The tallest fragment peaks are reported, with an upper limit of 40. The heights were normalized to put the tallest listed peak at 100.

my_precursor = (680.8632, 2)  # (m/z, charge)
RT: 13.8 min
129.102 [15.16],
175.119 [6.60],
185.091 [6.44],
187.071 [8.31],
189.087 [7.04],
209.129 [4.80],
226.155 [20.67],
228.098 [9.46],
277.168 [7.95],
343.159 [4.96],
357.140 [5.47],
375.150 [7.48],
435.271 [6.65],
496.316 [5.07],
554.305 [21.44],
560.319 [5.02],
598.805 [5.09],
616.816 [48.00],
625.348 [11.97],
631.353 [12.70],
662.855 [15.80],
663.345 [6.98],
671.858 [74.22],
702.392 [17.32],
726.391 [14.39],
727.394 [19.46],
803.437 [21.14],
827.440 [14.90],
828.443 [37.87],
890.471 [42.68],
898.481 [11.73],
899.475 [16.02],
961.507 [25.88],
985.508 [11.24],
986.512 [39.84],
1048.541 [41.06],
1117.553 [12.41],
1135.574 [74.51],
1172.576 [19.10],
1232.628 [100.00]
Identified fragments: 175.119 -> y1 | 185.091 -> int PS | 209.129 -> b2-NH3 | 226.155 -> b2 | 343.159 -> int PSSA | 560.319 -> y5 | 616.816 -> y13 2+ | 631.353 -> y6 | 671.858 -> p-H2O 2+ | 702.392 -> y7 | 803.437 -> y8 | 890.471 -> y9 | 961.507 -> y10 | 1048.541 -> y11 | 1117.553 -> y12-H2O | 1135.574 -> y12 | 1232.628 -> y13
Top candidate: KPSSASTAANASLR
Confidence in the match: 0.99
Could also be: none in contention
PTMs: none | Theoretical neutral mass: 1359.7106 Da | Mass error: +0.9 ppm | Protein: RSC6/BAF60A-like with A SWIB domain, related protein (TGME49_248120, S8G9L3) | Protein positions: 46-59 | Taxon: Toxoplasma gondii | Precursor neutral mass: 1359.712 Da
Apparently also in the isolation window: STGESATTAPQGPR, 2+, precursor 680.33. Ions: 189.087 -> b2 | 375.150 -> b4 | 554.305 -> y5 | 726.391 -> y7 | 827.440 -> y8 | 898.481 -> y9 | 985.508 -> y10

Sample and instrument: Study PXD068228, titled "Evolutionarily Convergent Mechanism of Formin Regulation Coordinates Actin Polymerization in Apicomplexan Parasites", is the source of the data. organism=Toxoplasma gondii ME49. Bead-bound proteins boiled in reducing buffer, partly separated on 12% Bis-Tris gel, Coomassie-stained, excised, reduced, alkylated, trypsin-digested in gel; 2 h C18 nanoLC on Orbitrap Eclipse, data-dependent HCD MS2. The digest was prepared with trypsin. Instrument = Orbitrap Eclipse.